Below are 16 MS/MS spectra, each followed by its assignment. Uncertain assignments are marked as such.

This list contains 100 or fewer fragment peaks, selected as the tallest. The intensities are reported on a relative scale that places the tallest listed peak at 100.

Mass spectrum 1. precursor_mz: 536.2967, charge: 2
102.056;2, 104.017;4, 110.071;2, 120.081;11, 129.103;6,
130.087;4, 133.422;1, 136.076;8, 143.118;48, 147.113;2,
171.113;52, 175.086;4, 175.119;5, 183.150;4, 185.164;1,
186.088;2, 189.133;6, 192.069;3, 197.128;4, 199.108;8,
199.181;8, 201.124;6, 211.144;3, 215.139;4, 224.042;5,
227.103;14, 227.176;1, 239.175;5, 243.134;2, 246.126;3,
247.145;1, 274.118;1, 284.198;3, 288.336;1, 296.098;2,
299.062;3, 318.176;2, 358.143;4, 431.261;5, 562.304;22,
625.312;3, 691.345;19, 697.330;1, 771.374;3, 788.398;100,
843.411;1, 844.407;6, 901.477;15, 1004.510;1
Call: AVLPEMIE(me)R
Confidence: highly likely
Other candidates: AVLPEMIER(me), less likely
Same sequence; the site is what is uncertain.
Modified residues: methylation on E8 | Mass error: -0.5 ppm | Precursor neutral mass: 1070.579 Da
Peaks accounted for (top candidate): 102.056 [immonium E] | 143.118 [a2] | 171.113 [b2] | 175.119 [y1] | 183.150 [internal LP-CO] | 199.108 [internal PE-CO] | 211.144 [internal LP] | 227.103 [internal PE] | 284.198 [b3] | 318.176 [y2] | 358.143 [internal PEM] | 431.261 [y3] | 562.304 [y4] | 691.345 [y5] | 771.374 [y6-NH3] | 788.398 [y6] | 901.477 [y7]

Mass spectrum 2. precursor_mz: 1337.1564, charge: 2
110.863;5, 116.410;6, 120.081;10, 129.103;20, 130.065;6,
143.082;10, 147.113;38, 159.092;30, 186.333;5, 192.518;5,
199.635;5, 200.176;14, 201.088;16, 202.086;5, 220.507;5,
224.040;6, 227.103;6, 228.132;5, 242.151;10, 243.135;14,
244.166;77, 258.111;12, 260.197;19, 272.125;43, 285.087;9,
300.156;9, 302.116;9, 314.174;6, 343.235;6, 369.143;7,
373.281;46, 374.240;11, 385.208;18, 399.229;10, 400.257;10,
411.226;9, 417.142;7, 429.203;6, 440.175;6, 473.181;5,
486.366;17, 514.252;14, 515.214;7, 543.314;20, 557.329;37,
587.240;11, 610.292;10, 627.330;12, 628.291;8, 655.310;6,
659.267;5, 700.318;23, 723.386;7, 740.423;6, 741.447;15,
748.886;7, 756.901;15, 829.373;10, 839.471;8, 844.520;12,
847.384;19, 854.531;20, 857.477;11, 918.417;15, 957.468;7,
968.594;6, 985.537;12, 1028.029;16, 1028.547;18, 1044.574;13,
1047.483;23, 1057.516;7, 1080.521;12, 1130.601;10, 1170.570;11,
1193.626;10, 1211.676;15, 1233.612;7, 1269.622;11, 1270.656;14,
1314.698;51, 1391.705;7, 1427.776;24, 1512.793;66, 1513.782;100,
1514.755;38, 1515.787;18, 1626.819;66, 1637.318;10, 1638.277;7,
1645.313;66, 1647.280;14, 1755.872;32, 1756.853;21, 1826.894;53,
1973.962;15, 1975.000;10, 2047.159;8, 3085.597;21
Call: AAELEGEFAELN(-nh3)GWEAESEAAILLK
Confidence: more likely than not
Precursor neutral mass: 2672.298 Da
Peaks accounted for: 120.081 [immonium F] | 129.103 [y1-H2O] | 143.082 [b2] | 147.113 [y1] | 159.092 [immonium W] | 260.197 [y2] | 272.125 [b3] | 300.156 [internal LEG] | 314.174 [internal AEL] | 373.281 [y3] | 385.208 [b4] | 486.366 [y4] | 514.252 [b5] | 700.318 [b7] | 829.373 [b8-H2O] | 844.520 [y8] | 847.384 [b8] | 918.417 [b9] | 1044.574 [y10] | 1047.483 [b10] | 1080.521 [y20^2] | 1513.782 [y14] | 1626.819 [y15] | 1755.872 [y16] | 1826.894 [y17] | 1973.962 [y18]

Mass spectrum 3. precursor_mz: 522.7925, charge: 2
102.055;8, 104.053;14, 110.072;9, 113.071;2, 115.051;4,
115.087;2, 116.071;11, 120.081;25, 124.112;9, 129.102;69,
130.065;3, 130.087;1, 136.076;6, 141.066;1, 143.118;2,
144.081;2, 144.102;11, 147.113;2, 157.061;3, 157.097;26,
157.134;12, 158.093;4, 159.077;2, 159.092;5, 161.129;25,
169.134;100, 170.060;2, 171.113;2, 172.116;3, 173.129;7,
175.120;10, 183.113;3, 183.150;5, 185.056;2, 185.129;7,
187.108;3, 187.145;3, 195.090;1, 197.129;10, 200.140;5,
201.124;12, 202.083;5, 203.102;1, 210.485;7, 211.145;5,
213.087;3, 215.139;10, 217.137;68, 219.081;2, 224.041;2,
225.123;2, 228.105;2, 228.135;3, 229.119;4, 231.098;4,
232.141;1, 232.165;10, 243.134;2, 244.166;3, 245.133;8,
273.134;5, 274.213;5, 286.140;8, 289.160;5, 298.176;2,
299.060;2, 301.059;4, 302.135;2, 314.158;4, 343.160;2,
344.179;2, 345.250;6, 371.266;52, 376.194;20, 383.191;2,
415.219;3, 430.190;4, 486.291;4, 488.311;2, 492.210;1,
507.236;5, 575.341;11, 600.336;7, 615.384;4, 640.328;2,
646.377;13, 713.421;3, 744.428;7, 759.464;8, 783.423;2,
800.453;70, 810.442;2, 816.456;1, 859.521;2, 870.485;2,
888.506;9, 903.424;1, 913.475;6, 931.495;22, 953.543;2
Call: none found
Precursor neutral mass: 1043.570 Da

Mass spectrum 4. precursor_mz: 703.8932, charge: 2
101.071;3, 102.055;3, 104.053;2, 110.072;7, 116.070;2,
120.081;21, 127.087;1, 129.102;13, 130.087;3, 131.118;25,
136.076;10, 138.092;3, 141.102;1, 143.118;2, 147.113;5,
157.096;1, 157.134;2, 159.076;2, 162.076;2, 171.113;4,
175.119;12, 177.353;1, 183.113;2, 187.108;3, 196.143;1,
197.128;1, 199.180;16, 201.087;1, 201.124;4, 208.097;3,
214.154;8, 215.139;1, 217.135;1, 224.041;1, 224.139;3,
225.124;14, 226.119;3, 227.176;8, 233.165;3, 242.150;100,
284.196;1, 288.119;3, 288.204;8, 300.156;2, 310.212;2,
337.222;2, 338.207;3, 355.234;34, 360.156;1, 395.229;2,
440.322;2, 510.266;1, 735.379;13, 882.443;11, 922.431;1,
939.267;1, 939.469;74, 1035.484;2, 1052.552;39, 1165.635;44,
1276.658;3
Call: IQLIGFGNFE(me)VR
Confidence: about even
Precursor neutral mass: 1405.772 Da
Peaks accounted for: 101.071 [immonium Q] | 120.081 [immonium F] | 143.118 [internal IG-CO] | 171.113 [internal IG] | 175.119 [y1] | 199.180 [internal LI-CO] | 214.154 [a2] | 224.139 [b2-H2O] | 225.124 [b2-NH3] | 227.176 [internal LI] | 242.150 [b2] | 284.196 [internal LIG] | 337.222 [b3-H2O] | 338.207 [b3-NH3] | 355.234 [b3] | 735.379 [y6] | 882.443 [y7] | 939.469 [y8] | 1052.552 [y9] | 1165.635 [y10] | 1276.658 [y11-NH3]

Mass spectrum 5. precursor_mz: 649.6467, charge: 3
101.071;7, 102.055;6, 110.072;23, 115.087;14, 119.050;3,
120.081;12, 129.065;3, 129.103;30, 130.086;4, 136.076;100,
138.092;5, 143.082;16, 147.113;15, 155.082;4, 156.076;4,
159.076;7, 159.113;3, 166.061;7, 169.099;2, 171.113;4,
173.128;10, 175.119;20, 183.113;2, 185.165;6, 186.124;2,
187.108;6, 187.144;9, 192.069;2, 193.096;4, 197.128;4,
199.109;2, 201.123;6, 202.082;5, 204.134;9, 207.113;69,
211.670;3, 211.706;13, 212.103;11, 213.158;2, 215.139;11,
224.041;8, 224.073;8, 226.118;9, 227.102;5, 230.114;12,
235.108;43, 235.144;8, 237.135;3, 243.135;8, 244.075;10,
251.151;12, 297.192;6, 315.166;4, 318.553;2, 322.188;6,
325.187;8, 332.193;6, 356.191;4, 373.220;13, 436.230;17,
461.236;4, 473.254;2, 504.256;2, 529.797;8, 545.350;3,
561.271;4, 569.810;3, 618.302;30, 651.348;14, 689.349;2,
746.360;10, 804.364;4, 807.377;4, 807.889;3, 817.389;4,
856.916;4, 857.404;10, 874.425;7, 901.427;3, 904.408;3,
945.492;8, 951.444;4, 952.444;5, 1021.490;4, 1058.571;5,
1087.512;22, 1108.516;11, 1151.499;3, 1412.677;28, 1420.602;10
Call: AYVSNPQVHFDLN(deam)EQGK
Confidence: highly likely
Modified residues: deamidation on N13 | Mass error: +0.6 ppm | Precursor neutral mass: 1945.918 Da
Peaks accounted for: 101.071 [immonium Q] | 102.055 [immonium E] | 110.072 [immonium H] | 120.081 [immonium F] | 129.103 [y1-H2O] | 130.086 [y1-NH3] | 136.076 [immonium Y] | 147.113 [y1] | 186.124 [y2-H2O] | 187.108 [y2-NH3] | 204.134 [y2] | 207.113 [a2] | 235.108 [b2] | 315.166 [y3-NH3] | 325.187 [internal PQV] | 332.193 [y3] | 461.236 [y4] | 689.349 [y6] | 804.364 [y7] | 807.377 [y14^2] | 856.916 [y15^2] | 951.444 [y8] | 1412.677 [y12]

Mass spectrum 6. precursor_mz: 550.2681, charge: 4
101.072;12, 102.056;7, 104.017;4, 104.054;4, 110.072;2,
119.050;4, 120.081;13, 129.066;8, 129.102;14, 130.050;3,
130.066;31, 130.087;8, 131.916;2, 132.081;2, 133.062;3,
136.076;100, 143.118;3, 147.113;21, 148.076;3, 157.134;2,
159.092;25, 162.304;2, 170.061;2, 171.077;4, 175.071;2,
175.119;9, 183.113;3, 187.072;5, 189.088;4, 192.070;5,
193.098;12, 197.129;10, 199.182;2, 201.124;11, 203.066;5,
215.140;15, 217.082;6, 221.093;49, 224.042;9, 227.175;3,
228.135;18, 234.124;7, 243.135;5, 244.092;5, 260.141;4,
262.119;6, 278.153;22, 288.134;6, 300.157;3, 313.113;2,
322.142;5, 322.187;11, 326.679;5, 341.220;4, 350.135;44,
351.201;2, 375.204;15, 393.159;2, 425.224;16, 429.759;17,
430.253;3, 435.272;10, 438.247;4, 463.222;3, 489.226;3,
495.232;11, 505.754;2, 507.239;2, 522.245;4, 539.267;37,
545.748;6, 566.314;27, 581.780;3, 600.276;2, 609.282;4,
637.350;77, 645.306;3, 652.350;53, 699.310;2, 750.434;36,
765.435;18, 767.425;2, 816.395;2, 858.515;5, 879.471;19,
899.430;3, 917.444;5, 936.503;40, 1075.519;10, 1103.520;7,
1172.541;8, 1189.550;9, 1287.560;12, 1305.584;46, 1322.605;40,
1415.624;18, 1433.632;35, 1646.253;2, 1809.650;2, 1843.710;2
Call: TN(deam)GKREETWSDQILNFMK
Confidence: highly likely
Modified residues: deamidation on N2 | Mass error: -1.9 ppm | Precursor neutral mass: 2197.043 Da
Peaks accounted for: 101.072 [immonium Q] | 102.056 [immonium E] | 104.054 [immonium M] | 120.081 [immonium F] | 129.102 [y1-H2O] | 130.087 [y1-NH3] | 147.113 [y1] | 159.092 [immonium W] | 189.088 [a2] | 217.082 [b2] | 278.153 [y2] | 326.679 [y5^2] | 341.220 [internal ILN] | 375.204 [internal LNF] | 393.159 [internal NFM] | 425.224 [y3] | 522.245 [y4-NH3] | 539.267 [y4] | 652.350 [y5] | 765.435 [y6] | 816.395 [b7] | 899.430 [b8-H2O] | 917.444 [b8] | 1075.519 [a9] | 1103.520 [b9] | 1172.541 [b10-H2O] | 1287.560 [b11-H2O] | 1305.584 [b11] | 1415.624 [b12-H2O] | 1433.632 [b12]

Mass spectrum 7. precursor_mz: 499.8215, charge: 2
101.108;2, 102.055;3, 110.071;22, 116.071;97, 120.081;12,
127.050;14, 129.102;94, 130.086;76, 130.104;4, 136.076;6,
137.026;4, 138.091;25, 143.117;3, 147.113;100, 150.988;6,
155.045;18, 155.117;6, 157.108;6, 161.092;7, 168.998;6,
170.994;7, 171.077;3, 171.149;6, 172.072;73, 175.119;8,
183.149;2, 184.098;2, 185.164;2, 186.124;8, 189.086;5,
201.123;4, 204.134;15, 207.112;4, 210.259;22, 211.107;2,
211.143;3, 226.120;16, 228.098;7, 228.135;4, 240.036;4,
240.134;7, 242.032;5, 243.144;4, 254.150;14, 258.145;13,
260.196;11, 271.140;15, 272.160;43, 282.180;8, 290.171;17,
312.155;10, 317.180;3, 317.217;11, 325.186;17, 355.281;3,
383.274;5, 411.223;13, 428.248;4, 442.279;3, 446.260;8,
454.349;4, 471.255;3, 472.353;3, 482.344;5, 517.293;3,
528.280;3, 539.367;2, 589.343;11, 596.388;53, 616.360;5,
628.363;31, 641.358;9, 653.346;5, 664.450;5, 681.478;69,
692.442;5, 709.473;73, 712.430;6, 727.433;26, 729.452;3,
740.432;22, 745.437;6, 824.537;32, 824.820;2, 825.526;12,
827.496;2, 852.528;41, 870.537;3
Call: RLIVGGLE(me)K
Confidence: highly likely
Modified residues: methylation on E8 | Mass error: +0.0 ppm | Precursor neutral mass: 997.628 Da
Peaks accounted for: 101.108 [immonium K] | 129.102 [y1-H2O] | 130.086 [y1-NH3] | 130.104 [y1-H2O 13C] | 147.113 [y1] | 228.135 [internal GGL] | 272.160 [y2-H2O] | 290.171 [y2] | 355.281 [a3] | 383.274 [b3] | 454.349 [a4] | 482.344 [b4] | 517.293 [y5] | 539.367 [b5] | 596.388 [b6] | 616.360 [y6] | 681.478 [a7] | 692.442 [b7-NH3] | 709.473 [b7] | 712.430 [y7-NH3] | 729.452 [y7] | 824.537 [a8] | 852.528 [b8]

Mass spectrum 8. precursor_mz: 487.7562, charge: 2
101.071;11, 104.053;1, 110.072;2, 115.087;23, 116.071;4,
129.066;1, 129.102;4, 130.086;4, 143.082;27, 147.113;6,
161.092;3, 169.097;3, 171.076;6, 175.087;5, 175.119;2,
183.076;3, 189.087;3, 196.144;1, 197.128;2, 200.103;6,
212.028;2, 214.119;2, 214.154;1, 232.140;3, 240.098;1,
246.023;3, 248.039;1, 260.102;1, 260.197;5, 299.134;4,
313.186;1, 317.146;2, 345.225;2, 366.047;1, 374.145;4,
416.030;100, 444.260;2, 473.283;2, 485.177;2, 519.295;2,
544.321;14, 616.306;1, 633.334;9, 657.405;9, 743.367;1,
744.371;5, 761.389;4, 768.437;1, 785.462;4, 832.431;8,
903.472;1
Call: AAAQNGW(ox)IK
Confidence: more likely than not
Precursor neutral mass: 973.498 Da
Peaks accounted for: 101.071 [immonium Q] | 115.087 [a2] | 129.102 [y1-H2O] | 130.086 [y1-NH3] | 143.082 [b2] | 147.113 [y1] | 214.119 [b3] | 260.197 [y2] | 374.145 [internal NGW(ox)] | 444.260 [y3-H2O] | 519.295 [y4] | 616.306 [y5-NH3] | 633.334 [y5] | 744.371 [y6-NH3] | 761.389 [y6] | 832.431 [y7] | 903.472 [y8]

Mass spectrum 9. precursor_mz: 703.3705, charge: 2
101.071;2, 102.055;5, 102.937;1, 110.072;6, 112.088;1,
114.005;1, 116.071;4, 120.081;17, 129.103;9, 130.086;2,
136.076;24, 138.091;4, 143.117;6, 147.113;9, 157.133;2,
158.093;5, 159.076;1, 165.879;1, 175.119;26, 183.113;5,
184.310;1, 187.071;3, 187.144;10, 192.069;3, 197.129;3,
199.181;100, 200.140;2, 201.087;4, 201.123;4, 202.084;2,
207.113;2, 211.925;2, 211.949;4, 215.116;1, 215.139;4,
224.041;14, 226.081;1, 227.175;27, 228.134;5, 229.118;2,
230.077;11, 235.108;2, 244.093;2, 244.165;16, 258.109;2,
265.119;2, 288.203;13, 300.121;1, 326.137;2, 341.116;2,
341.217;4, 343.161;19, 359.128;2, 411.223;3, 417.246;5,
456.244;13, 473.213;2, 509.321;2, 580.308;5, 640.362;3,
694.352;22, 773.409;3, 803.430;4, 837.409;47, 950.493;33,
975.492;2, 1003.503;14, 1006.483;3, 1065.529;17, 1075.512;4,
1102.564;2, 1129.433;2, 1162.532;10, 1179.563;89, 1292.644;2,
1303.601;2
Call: LINDLE(me)NYELR
Confidence: highly likely
Modified residues: methylation on E6 | Mass error: +1.1 ppm | Precursor neutral mass: 1404.726 Da
Peaks accounted for: 102.055 [immonium E] | 112.088 [immonium R-NH3] | 136.076 [immonium Y] | 158.093 [y1-NH3] | 175.119 [y1] | 199.181 [a2] | 200.140 [internal IN-CO] | 201.123 [internal DL-CO] | 202.084 [internal ND-CO] | 227.175 [b2] | 228.134 [internal IN] | 229.118 [internal DL] | 230.077 [internal ND] | 258.109 [internal E(me)N] | 288.203 [y2] | 341.217 [b3] | 343.161 [internal IND] | 417.246 [y3] | 456.244 [b4] | 580.308 [y4] | 694.352 [y5] | 837.409 [y6] | 950.493 [y7] | 1065.529 [y8] | 1162.532 [y9-NH3] | 1179.563 [y9] | 1292.644 [y10]

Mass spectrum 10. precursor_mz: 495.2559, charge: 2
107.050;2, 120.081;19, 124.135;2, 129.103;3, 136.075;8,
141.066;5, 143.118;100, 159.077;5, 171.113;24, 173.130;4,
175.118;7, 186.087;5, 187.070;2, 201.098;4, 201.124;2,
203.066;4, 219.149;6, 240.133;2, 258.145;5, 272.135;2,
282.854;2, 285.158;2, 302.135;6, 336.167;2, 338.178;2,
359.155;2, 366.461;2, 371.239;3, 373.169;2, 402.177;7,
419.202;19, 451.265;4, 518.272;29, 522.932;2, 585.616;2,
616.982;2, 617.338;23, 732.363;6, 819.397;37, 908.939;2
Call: GISDVVFD(-h2o)R
Confidence: highly likely
Modified residues: dehydration on D8 | Mass error: -0.6 ppm | Precursor neutral mass: 988.497 Da
Peaks accounted for: 120.081 [immonium F] | 143.118 [a2] | 171.113 [b2] | 173.130 [internal IS-CO] | 175.118 [y1] | 201.124 [internal IS] | 203.066 [internal SD] | 240.133 [b3-H2O] | 258.145 [b3] | 272.135 [y2] | 302.135 [internal SDV] | 373.169 [b4] | 402.177 [y3-NH3] | 419.202 [y3] | 518.272 [y4] | 617.338 [y5] | 732.363 [y6] | 819.397 [y7]

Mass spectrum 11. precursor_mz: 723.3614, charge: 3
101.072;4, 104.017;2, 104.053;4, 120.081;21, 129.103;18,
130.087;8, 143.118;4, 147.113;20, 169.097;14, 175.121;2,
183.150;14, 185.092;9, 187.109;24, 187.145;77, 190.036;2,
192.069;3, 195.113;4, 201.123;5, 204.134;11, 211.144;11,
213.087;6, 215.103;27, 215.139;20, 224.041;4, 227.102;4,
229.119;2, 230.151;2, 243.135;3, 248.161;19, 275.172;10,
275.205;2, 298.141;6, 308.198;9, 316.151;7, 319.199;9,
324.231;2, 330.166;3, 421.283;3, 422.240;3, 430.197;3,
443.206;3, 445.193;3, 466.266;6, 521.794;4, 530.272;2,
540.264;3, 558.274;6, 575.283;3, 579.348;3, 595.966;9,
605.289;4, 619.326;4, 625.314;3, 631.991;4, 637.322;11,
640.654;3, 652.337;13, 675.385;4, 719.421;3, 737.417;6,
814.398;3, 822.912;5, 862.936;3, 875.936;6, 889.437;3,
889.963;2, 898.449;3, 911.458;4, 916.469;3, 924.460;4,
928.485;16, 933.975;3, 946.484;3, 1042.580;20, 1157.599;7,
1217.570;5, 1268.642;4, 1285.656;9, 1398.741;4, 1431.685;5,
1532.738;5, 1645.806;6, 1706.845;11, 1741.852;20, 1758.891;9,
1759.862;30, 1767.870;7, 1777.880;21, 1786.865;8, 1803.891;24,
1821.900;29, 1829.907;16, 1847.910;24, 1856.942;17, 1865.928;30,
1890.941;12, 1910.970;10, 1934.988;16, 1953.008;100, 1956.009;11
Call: VDPPILTGSAPEGTTELFATK + an aluminium ion in place of three protons (+23.958 Da) (site open)
Confidence: about even
Precursor neutral mass: 2167.062 Da
Peaks accounted for: 120.081 [immonium F] | 129.103 [y1-H2O] | 130.087 [y1-NH3] | 147.113 [y1] | 187.109 [a2] | 215.103 [b2] | 230.151 [y2-H2O] | 248.161 [y2] | 308.198 [internal PPI] | 319.199 [y3] | 324.231 [internal PIL] | 421.283 [internal PPIL] | 466.266 [y4] | 579.348 [y5] | 1217.570 [y11] | 1741.852 [y17-H2O] | 1759.862 [y17] | 1856.942 [y18]

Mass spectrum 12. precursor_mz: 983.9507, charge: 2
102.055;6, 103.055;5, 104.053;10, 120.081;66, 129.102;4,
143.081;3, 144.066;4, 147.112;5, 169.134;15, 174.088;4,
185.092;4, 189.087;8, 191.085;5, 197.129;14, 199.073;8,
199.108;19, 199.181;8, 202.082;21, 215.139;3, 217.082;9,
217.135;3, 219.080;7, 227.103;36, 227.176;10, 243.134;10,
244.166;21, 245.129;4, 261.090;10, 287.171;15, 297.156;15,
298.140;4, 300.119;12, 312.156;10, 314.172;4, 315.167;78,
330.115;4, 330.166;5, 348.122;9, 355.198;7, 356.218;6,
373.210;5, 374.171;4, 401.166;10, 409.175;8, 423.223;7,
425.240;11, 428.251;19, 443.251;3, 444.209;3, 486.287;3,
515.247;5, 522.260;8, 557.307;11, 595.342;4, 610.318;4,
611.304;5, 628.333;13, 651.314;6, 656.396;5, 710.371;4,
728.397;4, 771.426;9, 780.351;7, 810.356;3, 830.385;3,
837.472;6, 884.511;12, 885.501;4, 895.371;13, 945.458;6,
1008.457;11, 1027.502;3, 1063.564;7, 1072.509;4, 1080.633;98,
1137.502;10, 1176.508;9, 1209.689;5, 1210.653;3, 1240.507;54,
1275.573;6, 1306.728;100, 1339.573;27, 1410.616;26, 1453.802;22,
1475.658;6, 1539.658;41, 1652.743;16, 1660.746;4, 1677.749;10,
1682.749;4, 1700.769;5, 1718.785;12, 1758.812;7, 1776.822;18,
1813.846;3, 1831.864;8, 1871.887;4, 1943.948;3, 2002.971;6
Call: NSLIEAVCELDEELM[+15.9949]DK
Confidence: highly likely
Precursor neutral mass: 1965.887 Da
Peaks accounted for: 102.055 [immonium E] | 104.053 [immonium M] | 129.102 [y1-H2O] | 147.112 [y1] | 174.088 [a2] | 202.082 [b2] | 287.171 [a3] | 297.156 [b3-H2O] | 298.140 [b3-NH3] | 314.172 [internal IEA] | 315.167 [b3] | 356.218 [internal LIE] | 409.175 [y3] | 428.251 [b4] | 443.251 [internal SLIE] | 522.260 [y4] | 610.318 [b6-H2O] | 611.304 [b6-NH3] | 628.333 [b6] | 710.371 [b7-NH3] | 780.351 [y6] | 895.371 [y7] | 1008.457 [y8] | 1137.502 [y9] | 1176.508 [y10-CH4SO] | 1240.507 [y10] | 1275.573 [y11-CH4SO] | 1339.573 [y11] | 1410.616 [y12] | 1475.658 [y13-CH4SO] | 1539.658 [y13] | 1652.743 [y14]

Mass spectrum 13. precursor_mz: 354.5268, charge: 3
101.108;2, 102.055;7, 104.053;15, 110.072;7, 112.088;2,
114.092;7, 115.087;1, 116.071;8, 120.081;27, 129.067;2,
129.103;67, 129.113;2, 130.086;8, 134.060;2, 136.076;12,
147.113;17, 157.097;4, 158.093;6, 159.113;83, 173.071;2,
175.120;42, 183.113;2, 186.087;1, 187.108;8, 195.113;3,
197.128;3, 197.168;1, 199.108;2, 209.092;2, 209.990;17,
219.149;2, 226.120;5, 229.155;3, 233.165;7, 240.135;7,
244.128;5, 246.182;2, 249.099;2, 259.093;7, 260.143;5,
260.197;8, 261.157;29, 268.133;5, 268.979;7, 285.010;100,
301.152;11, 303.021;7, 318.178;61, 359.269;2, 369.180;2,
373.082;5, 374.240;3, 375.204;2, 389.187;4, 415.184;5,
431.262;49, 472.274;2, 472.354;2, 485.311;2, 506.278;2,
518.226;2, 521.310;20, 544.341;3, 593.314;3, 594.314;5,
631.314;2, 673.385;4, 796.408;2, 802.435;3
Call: MKEEIIE(me)R
Confidence: highly likely
Modified residues: methylation on E7 | Mass error: -0.1 ppm | Precursor neutral mass: 1060.559 Da
Peaks accounted for: 101.108 [immonium K] | 102.055 [immonium E] | 104.053 [immonium M] | 112.088 [immonium R-NH3] | 129.113 [immonium R] | 158.093 [y1-NH3] | 175.120 [y1] | 260.143 [b2] | 301.152 [y2-NH3] | 318.178 [y2] | 389.187 [b3] | 431.262 [y3] | 518.226 [b4] | 544.341 [y4] | 631.314 [b5] | 673.385 [y5] | 802.435 [y6]

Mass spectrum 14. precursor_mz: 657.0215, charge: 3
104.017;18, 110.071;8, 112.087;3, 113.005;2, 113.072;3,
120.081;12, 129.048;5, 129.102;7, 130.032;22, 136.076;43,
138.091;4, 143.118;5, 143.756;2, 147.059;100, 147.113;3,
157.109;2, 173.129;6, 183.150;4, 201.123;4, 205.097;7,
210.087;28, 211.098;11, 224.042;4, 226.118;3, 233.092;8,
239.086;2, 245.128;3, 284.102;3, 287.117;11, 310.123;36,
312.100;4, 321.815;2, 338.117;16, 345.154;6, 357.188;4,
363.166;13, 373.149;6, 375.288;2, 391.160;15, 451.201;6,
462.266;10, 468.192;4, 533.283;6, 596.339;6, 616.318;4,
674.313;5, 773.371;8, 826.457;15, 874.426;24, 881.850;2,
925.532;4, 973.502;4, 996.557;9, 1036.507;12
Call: YRPQAPIVAVTVN(-nh3)DSISR
Confidence: more likely than not
Precursor neutral mass: 1968.043 Da
Peaks accounted for: 112.087 [immonium R-NH3] | 136.076 [immonium Y] | 157.109 [y1-H2O] | 245.128 [y2-NH3] | 357.188 [b6^2] | 462.266 [y4] | 616.318 [b5] | 674.313 [y6] | 773.371 [y7] | 826.457 [b7] | 874.426 [y8] | 925.532 [b8] | 973.502 [y9] | 996.557 [b9]

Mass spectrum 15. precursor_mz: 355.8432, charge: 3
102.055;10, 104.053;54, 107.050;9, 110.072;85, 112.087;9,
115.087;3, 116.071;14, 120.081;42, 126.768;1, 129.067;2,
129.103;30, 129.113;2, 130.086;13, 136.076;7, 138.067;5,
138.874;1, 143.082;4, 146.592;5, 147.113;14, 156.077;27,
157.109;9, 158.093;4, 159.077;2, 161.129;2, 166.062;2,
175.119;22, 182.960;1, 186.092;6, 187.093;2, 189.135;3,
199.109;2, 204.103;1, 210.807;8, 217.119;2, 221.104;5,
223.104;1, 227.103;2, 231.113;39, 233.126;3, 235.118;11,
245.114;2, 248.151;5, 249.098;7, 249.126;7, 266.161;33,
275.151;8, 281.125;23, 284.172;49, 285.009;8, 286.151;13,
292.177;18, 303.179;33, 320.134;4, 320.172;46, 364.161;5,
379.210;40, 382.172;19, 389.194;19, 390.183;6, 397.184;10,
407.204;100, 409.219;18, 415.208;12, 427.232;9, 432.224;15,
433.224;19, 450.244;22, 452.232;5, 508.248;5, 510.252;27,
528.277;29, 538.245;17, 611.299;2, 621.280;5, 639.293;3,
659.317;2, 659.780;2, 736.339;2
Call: RYSMTE(me)HK
Confidence: highly likely
Modified residues: methylation on E6 | Mass error: +0.4 ppm | Precursor neutral mass: 1064.508 Da
Peaks accounted for: 104.053 [immonium M] | 110.072 [immonium H] | 112.087 [immonium R-NH3] | 129.103 [y1-H2O] | 129.113 [a1] | 130.086 [y1-NH3] | 136.076 [immonium Y] | 147.113 [y1] | 204.103 [b3^2] | 217.119 [internal TE(me)-CO] | 227.103 [internal TE(me)-H2O] | 245.114 [internal TE(me)] | 266.161 [y2-H2O] | 281.125 [internal E(me)H] | 284.172 [y2] | 292.177 [a2] | 320.172 [b2] | 364.161 [internal TE(me)H-H2O] | 379.210 [a3] | 382.172 [internal TE(me)H] | 389.194 [b3-H2O] | 407.204 [b3] | 409.219 [y3-H2O] | 427.232 [y3] | 510.252 [a4] | 528.277 [y4] | 538.245 [b4] | 611.299 [a5] | 621.280 [b5-H2O] | 639.293 [b5] | 659.317 [y5]

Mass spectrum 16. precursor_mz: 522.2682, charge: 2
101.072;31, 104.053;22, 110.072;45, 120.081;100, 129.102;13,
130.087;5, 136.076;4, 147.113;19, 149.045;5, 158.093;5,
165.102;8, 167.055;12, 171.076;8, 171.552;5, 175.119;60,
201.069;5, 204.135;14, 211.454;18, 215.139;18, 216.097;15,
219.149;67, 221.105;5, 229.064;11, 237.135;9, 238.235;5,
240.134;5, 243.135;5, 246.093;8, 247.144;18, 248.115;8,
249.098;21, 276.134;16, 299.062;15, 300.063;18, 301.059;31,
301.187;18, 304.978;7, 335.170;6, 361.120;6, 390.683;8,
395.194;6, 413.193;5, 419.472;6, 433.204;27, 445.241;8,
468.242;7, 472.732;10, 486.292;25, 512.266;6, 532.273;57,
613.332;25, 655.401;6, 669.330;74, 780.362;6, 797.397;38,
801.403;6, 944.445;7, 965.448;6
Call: VFQHVE(me)DR
Confidence: about even
Other candidates: VFQHVED(me)R, about even
Same sequence; the site is what is uncertain.
Precursor neutral mass: 1042.522 Da
Peaks accounted for (top candidate): 101.072 [immonium Q] | 110.072 [immonium H] | 120.081 [immonium F] | 158.093 [y1-NH3] | 175.119 [y1] | 215.139 [internal VE(me)-CO] | 219.149 [a2] | 237.135 [internal HV] | 243.135 [internal VE(me)] | 247.144 [b2] | 276.134 [internal FQ] | 335.170 [y5^2] | 390.683 [y6-NH3^2] | 413.193 [internal FQH] | 433.204 [y3] | 472.732 [y7^2] | 512.266 [b4] | 532.273 [y4] | 669.330 [y5] | 780.362 [y6-NH3] | 797.397 [y6] | 944.445 [y7]

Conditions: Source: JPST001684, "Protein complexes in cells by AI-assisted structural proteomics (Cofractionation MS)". Taxonomy: Bacillus subtilis subsp. subtilis str. 168. The proteins had been digested by trypsin. Measurements were performed with Q Exactive as the instrument.